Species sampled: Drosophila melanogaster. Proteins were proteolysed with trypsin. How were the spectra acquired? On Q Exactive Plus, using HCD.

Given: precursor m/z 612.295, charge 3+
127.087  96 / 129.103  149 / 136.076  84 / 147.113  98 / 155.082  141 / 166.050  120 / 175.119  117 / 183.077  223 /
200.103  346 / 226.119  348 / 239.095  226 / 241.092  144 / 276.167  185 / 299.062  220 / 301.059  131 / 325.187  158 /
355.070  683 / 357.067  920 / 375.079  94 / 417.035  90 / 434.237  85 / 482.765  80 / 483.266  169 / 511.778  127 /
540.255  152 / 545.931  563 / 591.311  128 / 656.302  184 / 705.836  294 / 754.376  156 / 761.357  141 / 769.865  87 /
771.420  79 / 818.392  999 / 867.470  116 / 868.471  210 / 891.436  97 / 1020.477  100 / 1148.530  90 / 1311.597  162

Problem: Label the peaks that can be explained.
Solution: 175.119 (y1 +R), 276.167 (y2 +T), 591.311 (y5 +SVE), 754.376 (y6 +Y), 891.436 (y7 +H), 1020.477 (y8 +E), 1148.530 (y9 +Q), 1311.597 (y10 +Y), 656.302 (y10^2), 705.836 (y11^2 +V), 769.865 (y12^2 +Q), 818.392 (y13^2 +P), 545.931 (y13^3), 200.103 (b2 +AQ), 761.357 (y12-NH3^2), 183.077 (b2-NH3), 325.187 (internal-PQV), 136.076 (imm Y)

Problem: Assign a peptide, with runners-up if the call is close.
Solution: AQPQVYQEHYSVETR
Estimated confidence: 99%